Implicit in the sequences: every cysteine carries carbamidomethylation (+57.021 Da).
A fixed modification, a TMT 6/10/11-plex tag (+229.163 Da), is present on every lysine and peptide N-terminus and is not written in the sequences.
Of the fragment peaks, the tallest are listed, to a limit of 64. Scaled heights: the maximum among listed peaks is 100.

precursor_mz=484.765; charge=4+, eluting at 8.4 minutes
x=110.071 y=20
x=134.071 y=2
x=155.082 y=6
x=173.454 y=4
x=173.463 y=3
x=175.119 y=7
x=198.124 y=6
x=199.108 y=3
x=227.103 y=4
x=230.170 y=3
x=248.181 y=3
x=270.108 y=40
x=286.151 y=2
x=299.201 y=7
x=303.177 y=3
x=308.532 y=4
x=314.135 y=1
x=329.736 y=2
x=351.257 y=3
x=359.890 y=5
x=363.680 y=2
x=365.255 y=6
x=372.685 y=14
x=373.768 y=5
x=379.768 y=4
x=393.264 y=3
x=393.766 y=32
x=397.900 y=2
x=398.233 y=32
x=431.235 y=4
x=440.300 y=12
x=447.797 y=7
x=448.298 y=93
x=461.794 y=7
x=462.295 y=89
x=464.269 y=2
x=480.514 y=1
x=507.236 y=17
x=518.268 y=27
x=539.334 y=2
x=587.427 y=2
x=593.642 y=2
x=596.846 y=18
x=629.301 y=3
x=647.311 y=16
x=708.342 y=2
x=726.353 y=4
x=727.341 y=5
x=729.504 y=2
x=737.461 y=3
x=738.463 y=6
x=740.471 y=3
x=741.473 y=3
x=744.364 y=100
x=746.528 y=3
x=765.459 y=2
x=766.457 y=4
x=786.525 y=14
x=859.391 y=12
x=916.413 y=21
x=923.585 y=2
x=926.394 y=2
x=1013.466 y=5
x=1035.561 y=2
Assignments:
175.119 → y1
303.177 → y2
431.235 → y3
518.268 → y4
647.311 → y5
744.364 → y6
372.685 → y6++
859.391 → y7
916.413 → y8
1013.466 → y9
507.236 → y9++
587.427 → b1
329.736 → b2++
729.504 → b3
365.255 → b3++
786.525 → b4
393.766 → b4++
923.585 → b5
462.295 → b5++
308.532 → b5+++
539.334 → b7++
359.890 → b7+++
596.846 → b8++
398.233 → b8+++
286.151 → y2-NH3
629.301 → y5-H2O
726.353 → y6-H2O
727.341 → y6-NH3
363.680 → y6-H2O++
155.082 → int PG
199.108 → int PE-CO
227.103 → int PE
270.108 → int PGD
314.135 → int PES
110.071 → imm H
230.170 → intact tag
Best hit: KAAGHPGDPESQQR - very strong
Backbone bonds with an ion: 13 of 13; Protein: Talin-1 (TLN1, Q9Y490); Protein positions: 1171-1184; Taxon: Homo sapiens; Observed mass: 1935.031 Da; Order taken from the database: none

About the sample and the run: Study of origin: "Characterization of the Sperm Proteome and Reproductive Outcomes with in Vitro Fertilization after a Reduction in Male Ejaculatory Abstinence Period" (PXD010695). The sample comes from Homo sapiens. Recorded for this sample: material: sperm from semen; clinical group: normal. Digestion was done with trypsin. MS2 spectra: HCD, acquired on Orbitrap Fusion.